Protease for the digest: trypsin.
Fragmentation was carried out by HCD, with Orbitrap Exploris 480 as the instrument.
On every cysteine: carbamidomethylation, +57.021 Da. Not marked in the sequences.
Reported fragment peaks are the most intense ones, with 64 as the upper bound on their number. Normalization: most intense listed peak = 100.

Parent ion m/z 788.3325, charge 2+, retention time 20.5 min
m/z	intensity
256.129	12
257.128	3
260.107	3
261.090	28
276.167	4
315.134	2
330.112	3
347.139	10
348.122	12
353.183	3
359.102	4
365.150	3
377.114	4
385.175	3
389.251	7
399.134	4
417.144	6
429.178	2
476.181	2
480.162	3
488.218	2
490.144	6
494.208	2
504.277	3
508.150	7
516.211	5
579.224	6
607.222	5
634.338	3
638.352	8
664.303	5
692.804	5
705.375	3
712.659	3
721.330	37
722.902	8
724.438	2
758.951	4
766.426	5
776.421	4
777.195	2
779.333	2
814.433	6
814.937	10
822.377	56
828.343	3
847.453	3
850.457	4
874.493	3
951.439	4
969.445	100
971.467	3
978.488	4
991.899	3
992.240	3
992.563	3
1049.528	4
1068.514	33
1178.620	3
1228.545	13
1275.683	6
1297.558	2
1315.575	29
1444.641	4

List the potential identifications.
* MESCVFTGCDLTR: 99%

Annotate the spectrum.
260.11 -> internal-CV, 261.09 -> b2, 276.17 -> y2, 330.11 -> b3-18, 347.14 -> internal-SCV, 348.12 -> b3, 359.10 -> internal-ESC-18, 377.11 -> internal-ESC, 389.25 -> y3, 476.18 -> internal-ESCV, 480.16 -> a4, 490.14 -> b4-18, 494.21 -> internal-SCVF, 504.28 -> y4, 508.15 -> b4, 579.22 -> a5, 607.22 -> b5, 664.30 -> y5, 721.33 -> y6, 779.33 -> precursor-18^2, 822.38 -> y7, 951.44 -> y8-18, 969.45 -> y8, 1068.51 -> y9, 1228.55 -> y10, 1297.56 -> y11-18, 1315.58 -> y11

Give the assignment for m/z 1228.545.
The signal at m/z 1228.545 corresponds to y10, namely the last 10 residues (CVFTGCDLTR), charge 1+.